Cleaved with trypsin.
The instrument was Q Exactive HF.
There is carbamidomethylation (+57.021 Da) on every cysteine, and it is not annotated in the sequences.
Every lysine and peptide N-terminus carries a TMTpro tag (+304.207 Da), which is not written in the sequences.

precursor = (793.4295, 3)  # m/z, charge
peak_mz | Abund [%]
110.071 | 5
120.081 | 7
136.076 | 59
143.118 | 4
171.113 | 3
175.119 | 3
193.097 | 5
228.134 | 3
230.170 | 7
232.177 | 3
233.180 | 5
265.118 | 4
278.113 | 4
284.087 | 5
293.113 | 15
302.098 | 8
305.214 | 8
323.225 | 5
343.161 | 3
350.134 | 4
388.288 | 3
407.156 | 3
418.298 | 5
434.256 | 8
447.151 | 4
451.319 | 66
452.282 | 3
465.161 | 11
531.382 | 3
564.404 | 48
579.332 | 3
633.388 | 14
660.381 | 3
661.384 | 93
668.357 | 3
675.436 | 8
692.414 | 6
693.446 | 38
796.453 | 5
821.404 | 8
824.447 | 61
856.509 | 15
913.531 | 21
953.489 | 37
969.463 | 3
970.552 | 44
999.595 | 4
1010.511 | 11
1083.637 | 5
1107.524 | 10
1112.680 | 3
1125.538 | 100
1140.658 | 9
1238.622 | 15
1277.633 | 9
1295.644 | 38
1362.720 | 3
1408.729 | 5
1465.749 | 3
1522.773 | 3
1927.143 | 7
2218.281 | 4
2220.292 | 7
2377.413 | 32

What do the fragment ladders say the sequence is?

For the precursor at m/z 793.4295 in charge state 3+, the neutral mass is 2377.267 Da.

y-ion ladder, read starting at the C-terminus, from H2O plus a proton (19.018):
y1 451.319: +432.301 = K(+304.21)
y2 564.404: +113.085 = L/I
y3 693.446: +129.042 = E
y4 856.509: +163.063 = Y
y5 913.531: +57.022 = G
y6 970.552: +57.021 = G
y7 1083.637: +113.085 = L/I
y8 1140.658: +57.021 = G
What remains between the final y ion and the whole peptide (MH+)? 1237.62 = an unresolved gap

b series | from N-terminus | start H+ (1.007):
b1 434.256: +433.249 = E with the terminal +304.21
b3 661.384: +227.128 = maybe A + R, or L/I + N, or Q + V; order not shown
b4 824.447: +163.063 = Y
b5 953.489: +129.042 = E
b6 1010.511: +57.022 = G
b7 1125.538: +115.027 = D
b8 1238.622: +113.084 = L/I
b9 1295.644: +57.022 = G
b10 1408.729: +113.085 = L/I
b11 1465.749: +57.020 = G
b12 1522.773: +57.024 = G

What the steps support is E(227.128 Da)YEGDLGLGGYELK; they leave the rest open. L stands for leucine or isoleucine, which have the same mass.

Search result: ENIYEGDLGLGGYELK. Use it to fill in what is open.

Gap 227.128 -> NI (227.127)
Its calculated mass is 2377.266 Da, and the precursor gives 2377.267.

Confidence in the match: confident
Annotated peaks: 1125.538 is b7, 661.384 is b3, 451.319 is y1, 824.447 is b4, 136.076 is immonium Y, 564.404 is y2, 970.552 is y6, 1295.644 is b9, 693.446 is y3, 953.489 is b5, 913.531 is y5, 293.113 is YE internal, 1238.622 is b8, 856.509 is y4, 633.388 is a3, 465.161 is YEGD internal, 1010.511 is b6, 1107.524 is b7-H2O, 1140.658 is y8, 1277.633 is b9-H2O, 434.256 is b1, 305.214 is whole tag, 675.436 is y3-H2O, 302.098 is EGD internal, 284.087 is EGD-H2O internal, 1408.729 is b10, 1083.637 is y7, 796.453 is a4, 265.118 is YE-CO internal, 143.118 is LG-CO internal, 350.134 is YEG internal, 278.113 is GGY internal, 228.134 is NI internal, 171.113 is LG internal, 343.161 is GDLG internal, 407.156 is GGYE internal, 1465.749 is b11, 1522.773 is b12